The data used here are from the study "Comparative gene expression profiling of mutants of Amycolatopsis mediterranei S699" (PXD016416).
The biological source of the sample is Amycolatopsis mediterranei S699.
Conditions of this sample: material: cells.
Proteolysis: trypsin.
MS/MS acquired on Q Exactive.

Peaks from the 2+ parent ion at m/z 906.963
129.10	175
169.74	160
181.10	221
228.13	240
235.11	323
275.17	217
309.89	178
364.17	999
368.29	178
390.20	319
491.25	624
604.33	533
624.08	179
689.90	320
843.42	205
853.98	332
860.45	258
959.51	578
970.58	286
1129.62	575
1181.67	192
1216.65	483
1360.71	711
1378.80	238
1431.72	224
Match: FSFAGSSGLVQQLTN(+0.98)GAK
Assignment confidence: 0.99
Competing matches: none
Modifications: deamidation on N15; Chemical formula: C80H125N21O27; Monoisotopic mass: 1811.9054 Da; Intensity explained: 74%; Bonds covered: 11 of 17; Protein: Molybdate ABC transporter periplasmic protein (RAM_43695, A0A9R0P6G8); Species: Amycolatopsis mediterranei
What each peak is:
mz,ion
275.17,y3+
390.20,y4+
491.25,y5+
604.33,y6+
860.45,y8+
959.51,y9+
1129.62,y11+
1216.65,y12+
1360.71,y14+
1431.72,y15+
235.11,b2+
129.10,y1-H2O+
843.42,y8-NH3+
364.17,b3-H2O+
228.13,int(VQ)